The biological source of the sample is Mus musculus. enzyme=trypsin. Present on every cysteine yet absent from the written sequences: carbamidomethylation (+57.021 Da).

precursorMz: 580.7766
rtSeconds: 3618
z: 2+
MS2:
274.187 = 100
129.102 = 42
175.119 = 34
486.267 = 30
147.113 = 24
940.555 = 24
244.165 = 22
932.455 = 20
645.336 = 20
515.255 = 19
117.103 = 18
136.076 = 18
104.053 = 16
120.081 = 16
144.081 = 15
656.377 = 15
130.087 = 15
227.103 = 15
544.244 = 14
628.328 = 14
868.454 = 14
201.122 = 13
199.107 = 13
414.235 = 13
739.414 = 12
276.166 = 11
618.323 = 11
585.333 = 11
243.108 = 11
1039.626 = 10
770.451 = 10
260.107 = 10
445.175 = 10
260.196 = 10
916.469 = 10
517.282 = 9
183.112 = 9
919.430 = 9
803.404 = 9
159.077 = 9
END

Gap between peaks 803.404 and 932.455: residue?
Gap of 129.051 observed, consistent with residue mass 129.043 for glutamate (E).

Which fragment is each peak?
175.119: y_1, 274.187: y_2, 486.267: y_4, 585.333: y_5, 656.377: y_6, 803.404: y_7, 932.455: y_8, 515.255: y_9^2+, 739.414: y_7-64, 868.454: y_8-64, 445.175: int. PEM(ox)A, 544.244: int. PEM(ox)AV, 104.053: imm(M)

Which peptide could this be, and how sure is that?
MPEM(ox)AVPDVR
Probability: 99%
Other contenders: none

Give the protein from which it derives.
Periaxin (Prx, O55103), residues 622 to 631.

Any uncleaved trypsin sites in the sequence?
No missed cleavages.